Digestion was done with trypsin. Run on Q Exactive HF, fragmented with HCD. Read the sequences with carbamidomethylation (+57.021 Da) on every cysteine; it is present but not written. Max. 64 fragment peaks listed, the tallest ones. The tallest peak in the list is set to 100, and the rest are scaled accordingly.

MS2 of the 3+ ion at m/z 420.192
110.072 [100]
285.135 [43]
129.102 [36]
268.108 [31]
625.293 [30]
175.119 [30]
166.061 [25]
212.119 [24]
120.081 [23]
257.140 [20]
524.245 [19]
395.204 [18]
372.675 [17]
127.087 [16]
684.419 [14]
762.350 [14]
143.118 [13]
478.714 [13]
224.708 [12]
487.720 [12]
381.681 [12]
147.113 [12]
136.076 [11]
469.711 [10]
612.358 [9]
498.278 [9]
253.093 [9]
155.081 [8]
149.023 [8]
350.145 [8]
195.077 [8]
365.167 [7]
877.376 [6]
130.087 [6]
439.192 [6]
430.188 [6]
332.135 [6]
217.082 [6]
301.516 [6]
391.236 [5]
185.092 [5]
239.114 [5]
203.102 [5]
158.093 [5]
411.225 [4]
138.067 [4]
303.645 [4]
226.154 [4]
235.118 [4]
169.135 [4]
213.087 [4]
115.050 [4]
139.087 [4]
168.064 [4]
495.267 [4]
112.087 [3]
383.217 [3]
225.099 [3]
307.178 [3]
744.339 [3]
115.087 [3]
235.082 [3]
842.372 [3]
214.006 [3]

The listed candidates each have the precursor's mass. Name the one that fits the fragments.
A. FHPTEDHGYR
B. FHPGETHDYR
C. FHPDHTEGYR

(C)
The counts of b and y ions that match are 6 for A, 5 for B and 10 for C.

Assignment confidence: 0.99
Assigned peaks:
y1: 175.119
y3: 395.204
y4: 524.245
y5: 625.293
y6: 762.350
y6²⁺: 381.681
y7: 877.376
y7²⁺: 439.192
y8²⁺: 487.720
b2: 285.135
y1-NH3: 158.093
y6-H2O: 744.339
y6-H2O²⁺: 372.675
y7-H2O²⁺: 430.188
y8-H2O²⁺: 478.714
a2: 257.140
int(PD-CO): 185.092
int(PD): 213.087
int(DH-CO): 225.099
int(HP): 235.118
int(HT): 239.114
int(DH): 253.093
int(HPD): 350.145
H immonium: 110.072
R-NH3 immonium: 112.087
F immonium: 120.081
Y immonium: 136.076